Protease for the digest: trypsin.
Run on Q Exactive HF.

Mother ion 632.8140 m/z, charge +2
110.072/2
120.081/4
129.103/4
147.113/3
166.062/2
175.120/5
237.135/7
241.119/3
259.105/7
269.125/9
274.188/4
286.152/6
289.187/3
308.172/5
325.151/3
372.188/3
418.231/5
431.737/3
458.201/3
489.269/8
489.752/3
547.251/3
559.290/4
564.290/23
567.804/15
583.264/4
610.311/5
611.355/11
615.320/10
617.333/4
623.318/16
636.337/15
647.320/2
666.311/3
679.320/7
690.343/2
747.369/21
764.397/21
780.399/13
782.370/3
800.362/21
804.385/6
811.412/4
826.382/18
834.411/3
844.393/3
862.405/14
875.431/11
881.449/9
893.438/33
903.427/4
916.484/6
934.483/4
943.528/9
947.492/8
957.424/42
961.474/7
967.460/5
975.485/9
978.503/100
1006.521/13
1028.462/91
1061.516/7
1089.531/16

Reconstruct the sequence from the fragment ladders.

For precursor m/z 632.8140 and charge 2+: neutral mass 1263.613 Da.

For the y series, read from the C-terminus and start from water plus a proton (19.018):
y1 147.113: +128.095 = K
y3 289.187: +142.074 = possibly A + A
y4 418.231: +129.044 = E
y5 489.269: +71.038 = A
y6 636.337: +147.068 = F
y7 764.397: +128.060 = Q
y8 893.438: +129.041 = E
y9 1006.521: +113.083 = L/I
From the final y ion to the full peptide (MH+): 258.10 = possibly E + E

b ions in order from the N-terminus, measured from a proton (1.007):
b 259.105: +258.098 = possibly E + E
b 372.188: +113.083 = L/I

Reading, N- to C-terminus: <258.098>LEQFAE<142.074>K (unresolved stretches are given as masses). Any L could be I.

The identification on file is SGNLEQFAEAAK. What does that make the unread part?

- SGN: calculated 258.096, observed 258.098
- AA: calculated 142.074, observed 142.074
Peptide mass: 1263.610 Da (calculated).

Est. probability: 99%
Fragment matches: 893.44 is y8, 764.40 is y7, 747.37 is y7-NH3, 636.34 is y6, 1006.52 is y9, 875.43 is y8-H2O, 489.27 is y5, 259.11 is b3, 418.23 is y4, 129.10 is y1-H2O, 120.08 is immonium F, 289.19 is y3, 147.11 is y1, 372.19 is b4